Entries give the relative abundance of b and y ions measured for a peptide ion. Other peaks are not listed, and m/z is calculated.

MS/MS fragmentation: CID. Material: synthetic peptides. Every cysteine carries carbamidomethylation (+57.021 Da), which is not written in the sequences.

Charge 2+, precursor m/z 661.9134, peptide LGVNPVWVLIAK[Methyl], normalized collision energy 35
232.166 | 4 "y2+" / 270.181 | 6 "b3+"
345.250 | 6 "y3+" / 384.224 | 26 "b4+"
458.334 | 10 "y4+" / 470.305 | 23 "y8++"
481.277 | 2 "b5+" / 527.326 | 50 "y9++"
557.402 | 14 "y5+" / 576.861 | 19 "y10++"
580.345 | 6 "b6+" / 605.371 | 6 "y11++"
743.481 | 23 "y6+" / 766.425 | 3 "b7+"
842.550 | 6 "y7+" / 865.493 | 3 "b8+"
939.603 | 100 "y8+" / 978.577 | 3 "b9+"
1053.646 | 32 "y9+" / 1091.661 | 3 "b10+"
1162.698 | 2 "b11+" / 1209.735 | 2 "y11+"

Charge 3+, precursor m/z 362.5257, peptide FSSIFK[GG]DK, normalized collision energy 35
131.574 | 1 "y2++" / 147.113 | 8 "y1+"
235.108 | 29 "b2+" / 252.642 | 9 "y3++"
262.140 | 50 "y2+" / 322.140 | 6 "b3+"
326.177 | 31 "y4++" / 382.719 | 15 "y5++"
412.719 | 10 "b6++" / 426.235 | 35 "y6++"
435.224 | 29 "b4+" / 469.751 | 47 "y7++"
470.232 | 17 "b7++" / 504.278 | 100 "y3+"
582.292 | 3 "b5+" / 651.346 | 39 "y4+"
764.430 | 3 "y5+"

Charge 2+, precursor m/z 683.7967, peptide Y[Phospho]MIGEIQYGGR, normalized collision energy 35
232.140 | 2 "y2+" / 289.162 | 13 "y3+"
347.188 | 13 "y6++" / 375.077 | 31 "b2+"
411.709 | 1 "y7++" / 440.220 | 2 "y8++"
452.225 | 38 "y4+" / 488.161 | 22 "b3+"
496.762 | 19 "y9++" / 545.183 | 9 "b4+"
562.282 | 5 "y10++" / 580.284 | 45 "y5+"
674.226 | 75 "b5+" / 693.368 | 46 "y6+"
787.310 | 28 "b6+" / 822.410 | 11 "y7+"
879.432 | 100 "y8+" / 915.368 | 27 "b7+"
992.516 | 36 "y9+" / 1078.432 | 17 "b8+"
1123.556 | 1 "y10+" / 1135.453 | 4 "b9+"
1192.474 | 4 "b10+"

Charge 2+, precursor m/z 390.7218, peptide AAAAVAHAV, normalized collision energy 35
118.086 | 4 "y1+" / 143.081 | 30 "b2+"
189.123 | 6 "y2+" / 214.119 | 30 "b3+"
248.648 | 19 "y5++" / 284.166 | 4 "y6++"
285.156 | 70 "b4+" / 296.664 | 8 "b7++"
319.685 | 47 "y7++" / 326.182 | 20 "y3+"
332.182 | 13 "b8++" / 355.203 | 9 "y8++"
384.224 | 92 "b5+" / 397.219 | 76 "y4+"
455.261 | 15 "b6+" / 496.288 | 92 "y5+"
567.325 | 51 "y6+" / 592.320 | 15 "b7+"
638.362 | 100 "y7+" / 663.357 | 17 "b8+"
709.399 | 2 "y8+"

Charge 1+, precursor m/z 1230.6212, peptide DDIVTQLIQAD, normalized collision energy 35
672.320 | 3 "b6+" / 785.404 | 21 "b7+"
788.415 | 4 "y7+" / 887.483 | 1 "y8+"
898.488 | 47 "b8+" / 1000.567 | 1 "y9+"
1026.547 | 17 "b9+" / 1097.584 | 100 "b10+"

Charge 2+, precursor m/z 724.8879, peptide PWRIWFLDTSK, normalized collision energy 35
234.145 | 6 "y2+" / 282.155 | 1 "y5++"
284.139 | 3 "b2+" / 335.193 | 39 "y3+"
440.240 | 13 "b3+" / 443.740 | 3 "b6++"
450.219 | 17 "y4+" / 500.282 | 2 "b7++"
553.325 | 7 "b4+" / 557.795 | 13 "b8++"
563.304 | 12 "y5+" / 583.322 | 3 "y9++"
608.319 | 6 "b9++" / 651.835 | 3 "b10++"
676.362 | 5 "y10++" / 710.372 | 17 "y6+"
739.404 | 17 "b5+" / 886.472 | 23 "b6+"
896.451 | 12 "y7+" / 999.556 | 34 "b7+"
1009.535 | 13 "y8+" / 1114.583 | 100 "b8+"
1165.636 | 3 "y9+" / 1215.631 | 15 "b9+"
1302.663 | 14 "b10+"

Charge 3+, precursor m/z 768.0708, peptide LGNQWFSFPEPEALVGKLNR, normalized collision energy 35
285.156 | 2 "b3+" / 402.246 | 1 "y3+"
413.214 | 5 "b4+" / 435.780 | 1 "y8++"
548.827 | 13 "y10++" / 587.362 | 5 "y5+"
599.294 | 12 "b5+" / 661.875 | 31 "y12++"
686.431 | 2 "y6+" / 735.409 | 27 "y13++"
746.362 | 6 "b6+" / 778.925 | 26 "y14++"
799.515 | 2 "y7+" / 833.394 | 2 "b7+"
852.459 | 100 "y15++" / 945.499 | 58 "y16++"
980.462 | 3 "b8+" / 1009.528 | 7 "y17++"
1095.061 | 2 "y19++" / 1096.647 | 5 "y10+"
1322.743 | 2 "y12+"

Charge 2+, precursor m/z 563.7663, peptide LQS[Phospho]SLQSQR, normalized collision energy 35
175.119 | 6 "y1+" / 242.150 | 48 "b2+"
303.178 | 15 "y2+" / 390.210 | 98 "y3+"
409.148 | 18 "b3+" / 443.195 | 1 "y7++"
496.180 | 3 "b4+" / 507.224 | 28 "y8++"
518.268 | 58 "y4+" / 609.264 | 8 "b5+"
631.352 | 30 "y5+" / 718.384 | 39 "y6+"
737.323 | 20 "b6+" / 824.355 | 2 "b7+"
885.383 | 100 "y7+" / 952.414 | 4 "b8+"

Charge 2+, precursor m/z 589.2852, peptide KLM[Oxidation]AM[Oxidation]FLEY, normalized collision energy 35
182.081 | 22 "y1+" / 311.124 | 12 "y2+"
377.685 | 2 "b6++" / 389.222 | 7 "b3+"
424.208 | 4 "y3+" / 434.227 | 12 "b7++"
460.259 | 3 "b4+" / 498.748 | 51 "b8++"
571.276 | 12 "y4+" / 607.294 | 14 "b5+"
718.312 | 2 "y5+" / 754.363 | 13 "b6+"
789.349 | 5 "y6+" / 867.447 | 57 "b7+"
996.489 | 100 "b8+"

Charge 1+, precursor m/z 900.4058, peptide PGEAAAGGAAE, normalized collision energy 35
355.161 | 10 "b4+" / 426.198 | 11 "b5+"
475.215 | 1 "y6+" / 497.235 | 11 "b6+"
546.252 | 2 "y7+" / 554.257 | 8 "b7+"
611.278 | 10 "b8+" / 682.315 | 55 "b9+"
753.353 | 100 "b10+" / 803.353 | 12 "y10+"

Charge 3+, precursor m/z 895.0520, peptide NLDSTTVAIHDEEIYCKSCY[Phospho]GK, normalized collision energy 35
343.161 | 6 "b3+" / 430.193 | 3 "b4+"
447.164 | 3 "y3+" / 491.680 | 4 "y7++"
531.241 | 3 "b5+" / 573.211 | 8 "y8++"
584.286 | 3 "b11++" / 607.195 | 4 "y4+"
629.753 | 13 "y9++" / 632.289 | 4 "b6+"
648.807 | 3 "b12++" / 694.227 | 20 "y5+"
713.328 | 7 "b13++" / 731.357 | 6 "b7+"
758.796 | 8 "y11++" / 769.870 | 3 "b14++"
802.394 | 6 "b8+" / 816.310 | 13 "y12++"
822.322 | 10 "y6+" / 851.402 | 11 "b15++"
884.839 | 16 "y13++" / 915.478 | 2 "b9+"
931.417 | 1 "b16++" / 941.381 | 31 "y14++"
976.900 | 100 "y15++" / 982.352 | 7 "y7+"
995.465 | 2 "b17++" / 1026.434 | 55 "y16++"
1038.981 | 1 "b18++" / 1052.537 | 5 "b10+"
1076.958 | 67 "y17++" / 1118.996 | 9 "b19++"
1127.481 | 45 "y18++" / 1145.416 | 18 "y8+"
1167.564 | 3 "b11+" / 1170.997 | 83 "y19++"
1228.511 | 80 "y20++" / 1258.500 | 4 "y9+"
1269.022 | 3 "b21++" / 1285.053 | 3 "y21++"
1296.607 | 1 "b12+" / 1387.542 | 1 "y10+"
1425.649 | 4 "b13+" / 1516.585 | 2 "y11+"
1538.733 | 3 "b14+" / 1631.612 | 2 "y12+"
1701.797 | 2 "b15+" / 1768.671 | 2 "y13+"

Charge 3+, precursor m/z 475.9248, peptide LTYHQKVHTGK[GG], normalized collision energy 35
215.139 | 4 "b2+" / 261.156 | 1 "y1+"
419.225 | 5 "y3+" / 435.745 | 2 "b7++"
456.257 | 4 "y7++" / 504.275 | 7 "b8++"
515.261 | 1 "b4+" / 524.786 | 4 "y8++"
554.799 | 2 "b9++" / 556.284 | 1 "y4+"
583.309 | 5 "b10++" / 606.318 | 14 "y9++"
655.352 | 1 "y5+" / 656.841 | 100 "y10++"

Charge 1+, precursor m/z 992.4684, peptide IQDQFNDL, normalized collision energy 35
357.177 | 7 "b3+" / 485.235 | 24 "b4+"
508.240 | 11 "y4+" / 632.304 | 41 "b5+"
636.299 | 11 "y5+" / 746.347 | 28 "b6+"
751.326 | 30 "y6+" / 861.374 | 100 "b7+"
879.384 | 8 "y7+"

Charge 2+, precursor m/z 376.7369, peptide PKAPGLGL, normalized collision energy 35
132.102 | 16 "y1+" / 189.123 | 66 "y2+"
226.155 | 34 "b2+" / 282.679 | 18 "b6++"
297.192 | 100 "b3+" / 302.207 | 30 "y3+"
311.190 | 16 "b7++" / 359.229 | 15 "y4+"
394.245 | 3 "b4+" / 451.266 | 5 "b5+"
456.282 | 46 "y5+" / 527.319 | 54 "y6+"
564.350 | 90 "b6+" / 621.372 | 31 "b7+"
655.414 | 30 "y7+"